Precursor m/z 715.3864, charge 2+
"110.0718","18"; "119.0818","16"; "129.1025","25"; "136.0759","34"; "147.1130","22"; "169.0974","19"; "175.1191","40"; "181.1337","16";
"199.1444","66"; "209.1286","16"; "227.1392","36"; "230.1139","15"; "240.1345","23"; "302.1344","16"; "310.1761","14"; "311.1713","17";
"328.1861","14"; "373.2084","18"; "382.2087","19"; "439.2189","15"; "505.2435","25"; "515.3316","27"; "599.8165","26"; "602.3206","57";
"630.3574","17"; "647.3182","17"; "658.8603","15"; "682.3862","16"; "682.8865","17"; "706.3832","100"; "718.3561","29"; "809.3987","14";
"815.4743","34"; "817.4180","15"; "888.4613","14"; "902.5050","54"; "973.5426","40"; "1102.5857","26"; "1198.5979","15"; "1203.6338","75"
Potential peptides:
1. [Acetyl]-AITEASGKDILNR, probability 80%
Fragment matches:
m/z 175.1191: y1
m/z 199.1444: a2
m/z 209.1286: b2-H2O
m/z 227.1392: b2
m/z 302.1344: TEA internal
m/z 310.1761: b3-H2O
m/z 328.1861: b3
m/z 439.2189: b4-H2O
m/z 515.3316: y4
m/z 602.3206: y11++
m/z 630.3574: y5
m/z 658.8603: y12++
m/z 706.3832: parent-H2O++
m/z 815.4743: y7
m/z 902.5050: y8
m/z 973.5426: y9
m/z 1102.5857: y10
m/z 1203.6338: y11

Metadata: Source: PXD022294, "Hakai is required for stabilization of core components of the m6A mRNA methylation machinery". The analysed material came from Drosophila melanogaster. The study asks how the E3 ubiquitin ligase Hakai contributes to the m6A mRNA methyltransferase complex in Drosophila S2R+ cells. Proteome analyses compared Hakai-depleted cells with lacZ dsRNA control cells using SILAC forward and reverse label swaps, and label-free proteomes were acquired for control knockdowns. Recorded for this sample: strain: S2R+; material: cells; genotype: control knockdown (lacZ dsRNA). The digesting enzyme was trypsin. Instrument used: Q Exactive Plus. Fragmentation used: HCD.